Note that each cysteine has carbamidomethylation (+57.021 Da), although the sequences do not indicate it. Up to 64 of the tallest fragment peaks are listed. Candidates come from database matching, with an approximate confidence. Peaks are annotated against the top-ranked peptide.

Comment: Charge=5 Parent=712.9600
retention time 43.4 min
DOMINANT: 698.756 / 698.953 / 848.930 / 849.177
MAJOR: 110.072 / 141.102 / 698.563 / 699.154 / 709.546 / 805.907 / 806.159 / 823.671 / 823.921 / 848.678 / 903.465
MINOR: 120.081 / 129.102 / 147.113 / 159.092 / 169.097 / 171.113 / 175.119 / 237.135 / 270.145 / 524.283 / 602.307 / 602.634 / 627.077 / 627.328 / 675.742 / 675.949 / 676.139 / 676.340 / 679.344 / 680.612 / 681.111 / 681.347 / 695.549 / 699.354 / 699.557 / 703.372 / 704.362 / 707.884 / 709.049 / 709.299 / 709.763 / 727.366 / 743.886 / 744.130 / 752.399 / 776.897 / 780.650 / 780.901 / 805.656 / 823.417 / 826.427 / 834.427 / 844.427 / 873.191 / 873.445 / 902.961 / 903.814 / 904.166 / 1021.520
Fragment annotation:
- y(31)(5+), 698.76
- y(31)(5+)+i, 698.95
- y(31)(5+)+2i, 699.15
- immonium H, 110.07
- precursor-NH3(5+), 709.55
- a(2), 141.10
- y(16)(2+)+i, 903.47
- y(15)(2+), 834.43
- y(1)-H2O, 129.10
- y(31)(5+)+3i, 699.35
- y(16)(2+), 902.96
- b(2), 169.10
- y(30)(5+), 679.34
- y(13)(2+), 703.37
- y(16)(3+), 602.31
- y(1), 147.11
- immonium W, 159.09
- b(3), 270.15
- immonium F, 120.08
Likeliest peptide: APTATFHDSKHN(deam)IVHVHFDATRGWLLTSGTDK
Probability: 0.40
Competing matches: APTATFHDSKHNIVHVHFDATRGWLLTSGTDK isolated at M+1 (0.20); none of these (0.40)
Deamidation and a 13C precursor both add about 1 Da.
Observed mass: 3559.764 Da

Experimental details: The sample is from Homo sapiens. The protein sample was treated with trypsin for digestion. Tandem mass spectra were obtained by HCD.